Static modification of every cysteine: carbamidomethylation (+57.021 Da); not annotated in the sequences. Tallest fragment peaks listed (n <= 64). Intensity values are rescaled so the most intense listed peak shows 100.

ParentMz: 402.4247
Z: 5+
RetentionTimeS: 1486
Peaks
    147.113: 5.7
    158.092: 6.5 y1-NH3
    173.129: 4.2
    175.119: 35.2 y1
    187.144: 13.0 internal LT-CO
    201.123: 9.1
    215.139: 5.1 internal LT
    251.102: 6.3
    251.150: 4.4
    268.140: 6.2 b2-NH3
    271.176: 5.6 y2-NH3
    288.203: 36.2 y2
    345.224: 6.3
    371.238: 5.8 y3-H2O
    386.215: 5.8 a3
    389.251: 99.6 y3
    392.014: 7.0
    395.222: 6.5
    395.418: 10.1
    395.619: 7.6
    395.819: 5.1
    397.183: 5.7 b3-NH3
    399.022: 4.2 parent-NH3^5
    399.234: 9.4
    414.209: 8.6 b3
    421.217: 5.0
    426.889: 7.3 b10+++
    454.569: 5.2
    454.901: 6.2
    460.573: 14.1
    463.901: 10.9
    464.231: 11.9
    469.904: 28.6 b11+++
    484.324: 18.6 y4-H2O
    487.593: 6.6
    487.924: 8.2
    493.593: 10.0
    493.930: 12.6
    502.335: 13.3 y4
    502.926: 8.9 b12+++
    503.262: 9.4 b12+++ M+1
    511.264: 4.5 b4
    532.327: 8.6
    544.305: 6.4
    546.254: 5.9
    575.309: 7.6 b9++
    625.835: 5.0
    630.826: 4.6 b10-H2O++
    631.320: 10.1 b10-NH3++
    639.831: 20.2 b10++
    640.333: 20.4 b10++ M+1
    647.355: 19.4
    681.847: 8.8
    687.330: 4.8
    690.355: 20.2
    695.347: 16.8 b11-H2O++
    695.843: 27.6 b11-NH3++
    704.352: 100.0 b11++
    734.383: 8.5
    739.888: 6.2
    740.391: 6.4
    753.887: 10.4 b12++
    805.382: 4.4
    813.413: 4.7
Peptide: QREPQKRPEEEVLTLR
Confidence: 0.99
Elemental formula: C85H146N28O28; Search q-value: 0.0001; Species: Mus musculus; Order not fixed by the main ion series: Q1-E3, Q5-E9

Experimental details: The sample was prepared from Mus musculus. Conditions of this sample: strain: B16F10; material: cells; genotype: stable expression of TurboID-MFN2; extract: streptavidin pull-down of biotinylated proteins. The proteins underwent trypsin digestion. Instrument and fragmentation method: Q Exactive, HCD.